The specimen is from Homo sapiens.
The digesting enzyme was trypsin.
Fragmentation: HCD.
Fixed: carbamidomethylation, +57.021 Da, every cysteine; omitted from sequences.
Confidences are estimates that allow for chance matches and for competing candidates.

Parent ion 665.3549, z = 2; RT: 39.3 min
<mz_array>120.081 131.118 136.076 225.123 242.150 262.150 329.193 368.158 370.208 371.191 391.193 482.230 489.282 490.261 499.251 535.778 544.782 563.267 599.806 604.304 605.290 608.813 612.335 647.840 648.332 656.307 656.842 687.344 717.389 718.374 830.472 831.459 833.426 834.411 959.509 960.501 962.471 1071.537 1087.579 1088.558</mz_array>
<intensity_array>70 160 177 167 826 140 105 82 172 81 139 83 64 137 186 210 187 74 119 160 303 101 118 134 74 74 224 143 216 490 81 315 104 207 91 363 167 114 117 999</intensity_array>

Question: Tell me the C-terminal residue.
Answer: Arginine, R.

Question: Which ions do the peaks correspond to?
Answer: y2 +SR (262.150); y3 +Q[Deamidated] (391.193); y4 +V (490.261); y5 +D (605.290); y6 +L (718.374); y7 +I (831.459); y8 +E (960.501); y9 +Q (1088.558); y9^2 (544.782); y10^2 +Q (608.813); b2 +LQ (242.150); b3 +Q (370.208); b4 +E (499.251); b5 +I (612.335); y9-NH3 (1071.537); y9-H2O^2 (535.778); y10-H2O^2 (599.806); b2-NH3 (225.123); b4-NH3 (482.230); p-NH3^2 (656.842); int. QEI (371.191)

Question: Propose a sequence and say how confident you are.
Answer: LQQEILDVQ[Deamidated]SR (high)

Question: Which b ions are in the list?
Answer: b2, b3, b4 and b5.